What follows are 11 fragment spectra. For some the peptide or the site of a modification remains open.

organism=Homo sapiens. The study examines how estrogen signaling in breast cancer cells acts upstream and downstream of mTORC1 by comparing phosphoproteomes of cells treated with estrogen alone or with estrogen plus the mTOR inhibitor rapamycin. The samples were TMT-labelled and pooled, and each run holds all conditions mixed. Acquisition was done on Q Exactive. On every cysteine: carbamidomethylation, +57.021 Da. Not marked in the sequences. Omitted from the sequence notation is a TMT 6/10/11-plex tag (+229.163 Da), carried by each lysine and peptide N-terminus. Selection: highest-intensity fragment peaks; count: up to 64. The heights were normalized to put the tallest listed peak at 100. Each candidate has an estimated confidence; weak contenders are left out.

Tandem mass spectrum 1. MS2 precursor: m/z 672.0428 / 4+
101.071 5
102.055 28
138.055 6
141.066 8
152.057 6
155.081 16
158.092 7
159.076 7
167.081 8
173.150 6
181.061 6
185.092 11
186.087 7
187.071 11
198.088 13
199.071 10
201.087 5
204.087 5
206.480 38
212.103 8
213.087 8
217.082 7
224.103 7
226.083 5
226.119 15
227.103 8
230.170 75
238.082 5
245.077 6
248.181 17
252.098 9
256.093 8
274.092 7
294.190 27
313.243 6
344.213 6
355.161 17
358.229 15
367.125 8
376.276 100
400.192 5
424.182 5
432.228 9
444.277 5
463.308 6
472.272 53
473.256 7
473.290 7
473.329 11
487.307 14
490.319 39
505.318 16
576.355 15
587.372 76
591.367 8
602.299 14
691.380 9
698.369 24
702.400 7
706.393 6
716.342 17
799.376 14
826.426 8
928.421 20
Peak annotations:
mz,ion
376.276,y1
490.319,y2
587.372,y3
294.190,y3++
702.400,y4
344.213,b1
473.256,b2
602.299,b3
716.342,b4
473.290,y2-NH3
799.376,b5-H3PO4
928.421,b6-H3PO4
226.119,int PGA
355.161,int EPGA
102.055,E immonium
230.170,tag ion
Rank 1: NEENT(+79.97)EPGAESSENADDPNK (very likely, 85%); or NEENTEPGAES(+79.97)SENADDPNK (long shot, 5%); or NEENTEPGAESS(+79.97)ENADDPNK (long shot, 5%)
Modifications: phosphorylation on T5
Residues the ladder does not order: T5-D16

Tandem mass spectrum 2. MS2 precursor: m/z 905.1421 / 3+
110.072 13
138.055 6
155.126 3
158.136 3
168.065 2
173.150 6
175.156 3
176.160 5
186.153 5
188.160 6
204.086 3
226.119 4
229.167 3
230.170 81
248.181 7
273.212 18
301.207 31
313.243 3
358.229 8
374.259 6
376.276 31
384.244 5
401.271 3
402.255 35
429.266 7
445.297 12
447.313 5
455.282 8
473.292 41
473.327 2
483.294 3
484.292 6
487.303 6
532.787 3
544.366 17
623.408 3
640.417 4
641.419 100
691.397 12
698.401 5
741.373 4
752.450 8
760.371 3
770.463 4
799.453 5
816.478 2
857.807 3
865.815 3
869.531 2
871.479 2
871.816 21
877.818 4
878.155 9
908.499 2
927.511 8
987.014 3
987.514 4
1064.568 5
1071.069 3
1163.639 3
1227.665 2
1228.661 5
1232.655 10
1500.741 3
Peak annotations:
mz,ion
376.276,y1
447.313,y2
544.366,y3
641.419,y4
770.463,y5
869.531,y6
691.397,y10++
301.207,b1
402.255,b2
473.292,b3
698.401,b5
799.453,b6
927.511,b7
1064.568,b8
532.787,b8++
1163.639,b9
623.408,y4-H2O
752.450,y5-H2O
1071.069,y17-H3PO4++
384.244,b2-H2O
455.282,b3-H2O
1232.655,b10-H3PO4
987.014,b16-H3PO4++
273.212,a1
374.259,a2
445.297,a3
871.816,prec-H3PO4+++
226.119,int PQ
741.373,int PMRQVE
110.072,H immonium
230.170,tag ion
987.514,b16-H3PO4++ iso1
Rank 1: ATAPQTQHVS(+79.97)PMRQVEPPAK selected as M+2 (near certain, 99%)
Modifications: phosphorylation on S10
Residues the ladder does not order: P4-Q5, P11-Q14

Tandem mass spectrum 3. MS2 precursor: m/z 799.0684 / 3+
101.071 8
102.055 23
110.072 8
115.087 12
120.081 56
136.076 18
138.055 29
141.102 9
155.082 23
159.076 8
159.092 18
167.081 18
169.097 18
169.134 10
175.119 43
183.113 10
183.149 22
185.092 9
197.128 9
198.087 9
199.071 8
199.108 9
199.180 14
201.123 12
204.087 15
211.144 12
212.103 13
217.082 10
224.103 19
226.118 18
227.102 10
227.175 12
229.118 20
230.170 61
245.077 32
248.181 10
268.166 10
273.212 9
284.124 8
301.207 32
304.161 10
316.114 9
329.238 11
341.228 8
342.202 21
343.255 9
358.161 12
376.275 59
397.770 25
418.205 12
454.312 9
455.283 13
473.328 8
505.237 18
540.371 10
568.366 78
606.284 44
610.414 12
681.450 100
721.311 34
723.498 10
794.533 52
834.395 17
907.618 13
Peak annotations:
mz,ion
175.119,y1
304.161,y2
418.205,y3
505.237,y4
606.284,y5
721.311,y6
834.395,y7
301.207,b1
455.283,b3
568.366,b4
681.450,b5
794.533,b6
907.618,b7
273.212,a1
540.371,a4
268.166,int PGI
316.114,int DEA
342.202,int LLD
358.161,int LDE
102.055,E immonium
230.170,tag ion
Rank 1: APGIILLDEATS(+79.97)ALDTSNER (likely, 65%); or APGIILLDEAT(+79.97)SALDTSNER (long shot, 30%)

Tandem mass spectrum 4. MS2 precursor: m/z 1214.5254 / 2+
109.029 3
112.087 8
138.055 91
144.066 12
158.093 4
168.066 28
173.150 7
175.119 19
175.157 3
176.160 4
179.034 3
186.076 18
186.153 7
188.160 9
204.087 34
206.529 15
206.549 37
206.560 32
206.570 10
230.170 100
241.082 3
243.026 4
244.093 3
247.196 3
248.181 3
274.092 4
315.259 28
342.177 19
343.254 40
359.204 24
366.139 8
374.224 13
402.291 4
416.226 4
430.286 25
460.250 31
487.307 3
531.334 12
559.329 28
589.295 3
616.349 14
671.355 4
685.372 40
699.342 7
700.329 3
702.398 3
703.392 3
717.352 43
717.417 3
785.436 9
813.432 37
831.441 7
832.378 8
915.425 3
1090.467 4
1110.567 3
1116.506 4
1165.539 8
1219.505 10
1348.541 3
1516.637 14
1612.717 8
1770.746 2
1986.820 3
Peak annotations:
mz,ion
175.119,y1
359.204,y3
460.250,y4
589.295,y5
717.352,y6
832.378,y7
1090.467,y9
1219.505,y10
1348.541,y11
1516.637,y13
343.254,b1
430.286,b2
559.329,b3
616.349,b4
158.093,y1-NH3
342.177,y3-NH3
699.342,y6-H2O
700.329,y6-NH3
1770.746,y16-H3PO4
1986.820,y18-H3PO4
685.372,b5-H3PO4
813.432,b6-H3PO4
1110.567,b9-H3PO4
1612.717,b13-H3PO4
315.259,a1
402.291,a2
531.334,a3
244.093,int DQ
112.087,R-NH3 immonium
230.170,tag ion
Rank 1: LSEGS(+79.97)QPAEEEEDQETPSR selected as M+1 (near certain, 99%)
Modifications: phosphorylation on S5
Residues the ladder does not order: S5-Q6, P7-A8, P17-S18

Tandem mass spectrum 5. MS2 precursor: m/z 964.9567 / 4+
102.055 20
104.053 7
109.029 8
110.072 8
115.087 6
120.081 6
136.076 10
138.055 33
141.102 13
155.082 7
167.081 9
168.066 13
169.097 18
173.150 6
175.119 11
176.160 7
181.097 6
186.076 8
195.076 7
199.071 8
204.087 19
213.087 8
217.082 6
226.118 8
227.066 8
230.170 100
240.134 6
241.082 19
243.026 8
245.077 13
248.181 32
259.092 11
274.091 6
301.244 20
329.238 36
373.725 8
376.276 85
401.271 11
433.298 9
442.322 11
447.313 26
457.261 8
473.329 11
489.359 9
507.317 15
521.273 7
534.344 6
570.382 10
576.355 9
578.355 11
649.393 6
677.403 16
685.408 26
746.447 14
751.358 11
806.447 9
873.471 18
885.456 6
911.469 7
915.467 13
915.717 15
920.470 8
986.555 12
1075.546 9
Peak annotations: no assignments
Rank 1: none found

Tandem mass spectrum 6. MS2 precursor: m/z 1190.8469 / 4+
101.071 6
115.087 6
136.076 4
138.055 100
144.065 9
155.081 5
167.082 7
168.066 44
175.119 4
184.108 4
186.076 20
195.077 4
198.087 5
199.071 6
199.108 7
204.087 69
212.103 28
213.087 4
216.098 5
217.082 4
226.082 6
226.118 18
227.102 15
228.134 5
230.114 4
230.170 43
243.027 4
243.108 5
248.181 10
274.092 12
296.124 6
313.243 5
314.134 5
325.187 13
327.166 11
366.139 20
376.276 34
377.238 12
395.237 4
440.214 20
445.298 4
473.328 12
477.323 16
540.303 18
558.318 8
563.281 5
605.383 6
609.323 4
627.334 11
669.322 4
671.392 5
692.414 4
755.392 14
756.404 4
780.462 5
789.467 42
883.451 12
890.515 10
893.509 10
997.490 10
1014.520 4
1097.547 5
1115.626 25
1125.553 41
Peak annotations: no assignments
Rank 1: unknown

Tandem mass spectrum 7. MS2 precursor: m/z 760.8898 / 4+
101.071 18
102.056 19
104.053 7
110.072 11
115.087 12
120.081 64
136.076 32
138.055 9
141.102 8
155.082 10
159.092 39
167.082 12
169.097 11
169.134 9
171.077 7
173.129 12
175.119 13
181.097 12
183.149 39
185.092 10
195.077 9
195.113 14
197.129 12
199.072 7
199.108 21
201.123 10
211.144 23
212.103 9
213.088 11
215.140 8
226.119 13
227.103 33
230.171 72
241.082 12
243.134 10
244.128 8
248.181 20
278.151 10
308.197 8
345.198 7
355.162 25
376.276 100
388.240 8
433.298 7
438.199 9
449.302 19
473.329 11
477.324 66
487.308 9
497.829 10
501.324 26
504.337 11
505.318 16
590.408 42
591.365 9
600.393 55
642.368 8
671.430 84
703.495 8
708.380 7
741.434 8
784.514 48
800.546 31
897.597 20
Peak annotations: no assignments
Rank 1: not identified

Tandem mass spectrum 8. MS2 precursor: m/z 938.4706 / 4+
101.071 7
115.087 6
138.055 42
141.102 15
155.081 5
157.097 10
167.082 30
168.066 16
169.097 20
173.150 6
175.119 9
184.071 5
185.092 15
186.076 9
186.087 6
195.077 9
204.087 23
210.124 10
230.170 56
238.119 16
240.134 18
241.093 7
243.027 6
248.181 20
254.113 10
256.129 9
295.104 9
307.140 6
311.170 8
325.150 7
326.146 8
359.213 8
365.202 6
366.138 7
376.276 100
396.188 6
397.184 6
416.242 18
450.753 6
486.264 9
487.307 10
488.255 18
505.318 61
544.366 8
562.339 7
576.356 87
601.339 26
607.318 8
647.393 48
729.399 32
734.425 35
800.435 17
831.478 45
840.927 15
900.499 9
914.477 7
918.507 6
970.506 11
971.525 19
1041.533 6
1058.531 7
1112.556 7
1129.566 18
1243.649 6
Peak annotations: no assignments
Rank 1: no peptide assigned

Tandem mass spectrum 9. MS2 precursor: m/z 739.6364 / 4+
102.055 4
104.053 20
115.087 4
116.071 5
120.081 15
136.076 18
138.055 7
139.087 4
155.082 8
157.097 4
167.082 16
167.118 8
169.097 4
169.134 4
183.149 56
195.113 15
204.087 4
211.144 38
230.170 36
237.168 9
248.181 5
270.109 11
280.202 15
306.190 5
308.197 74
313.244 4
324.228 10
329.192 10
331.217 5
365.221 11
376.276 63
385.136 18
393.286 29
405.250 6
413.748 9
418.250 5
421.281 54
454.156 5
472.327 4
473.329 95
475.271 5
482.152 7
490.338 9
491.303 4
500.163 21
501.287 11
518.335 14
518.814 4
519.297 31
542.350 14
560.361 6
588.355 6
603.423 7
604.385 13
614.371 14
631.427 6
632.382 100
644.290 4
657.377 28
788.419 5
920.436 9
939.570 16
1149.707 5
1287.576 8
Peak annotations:
mz,ion
376.276,y1
473.329,y2
237.168,y2++
331.217,b1
418.250,b2
519.297,b3
632.382,b4
939.570,b7
1149.707,b9
542.350,y3-H3PO4
657.377,y4-H3PO4
329.192,y4-H3PO4++
788.419,y5-H3PO4
1287.576,y10-H3PO4
644.290,y10-H3PO4++
501.287,b3-H2O
614.371,b4-H2O
491.303,a3
604.385,a4
155.082,int PG
167.118,int PP-CO
183.149,int LP-CO
195.113,int PP
211.144,int LP
270.109,int PGD
308.197,int LPP
324.228,int LPL
385.136,int PGDD
405.250,int PPLP
421.281,int LPPL
500.163,int PGDDD
518.335,int PPLPL
104.053,M immonium
230.170,tag ion
Rank 1: TSTLPPLPLPPLLPGDDDMDS(+79.97)PK selected as M+1 (near certain, 99%)
Modifications: phosphorylation on S21
Residues the ladder does not order: P5-L7, P8-L9, P10-S21

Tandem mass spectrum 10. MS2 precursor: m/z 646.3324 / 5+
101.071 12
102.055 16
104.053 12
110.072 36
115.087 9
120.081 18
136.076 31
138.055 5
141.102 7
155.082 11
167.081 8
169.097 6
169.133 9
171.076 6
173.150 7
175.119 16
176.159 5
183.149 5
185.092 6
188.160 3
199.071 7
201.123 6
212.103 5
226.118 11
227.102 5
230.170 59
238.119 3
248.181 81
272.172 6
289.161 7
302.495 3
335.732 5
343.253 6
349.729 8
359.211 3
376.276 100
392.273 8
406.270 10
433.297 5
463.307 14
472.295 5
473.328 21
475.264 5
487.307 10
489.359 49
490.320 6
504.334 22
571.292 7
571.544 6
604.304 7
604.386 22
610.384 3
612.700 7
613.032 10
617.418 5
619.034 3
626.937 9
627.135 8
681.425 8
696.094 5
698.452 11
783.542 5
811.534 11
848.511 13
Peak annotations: no assignments
Rank 1: not identified

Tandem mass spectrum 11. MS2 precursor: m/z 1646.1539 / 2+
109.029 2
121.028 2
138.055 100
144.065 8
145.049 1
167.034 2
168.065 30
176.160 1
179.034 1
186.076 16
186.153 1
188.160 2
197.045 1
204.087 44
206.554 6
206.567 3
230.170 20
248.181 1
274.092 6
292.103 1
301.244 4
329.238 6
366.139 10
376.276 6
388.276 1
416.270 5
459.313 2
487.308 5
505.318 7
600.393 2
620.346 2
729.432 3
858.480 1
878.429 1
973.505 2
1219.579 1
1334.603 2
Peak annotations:
mz,ion
376.276,y1
505.318,y2
620.346,y3
878.429,y5
329.238,b1
416.270,b2
487.308,b3
600.393,b4
729.432,b5
858.480,b6
973.505,b7
1219.579,b9
1334.603,b10
301.244,a1
388.276,a2
459.313,a3
230.170,tag ion
Rank 1: VSALEEDMDDVES(+79.97)S(+79.97)EEEEEEDEK selected as M+1 (near certain, 99%)
Modifications: phosphorylation on S13 and phosphorylation on S14
Residues the ladder does not order: M8-D9, V11-E18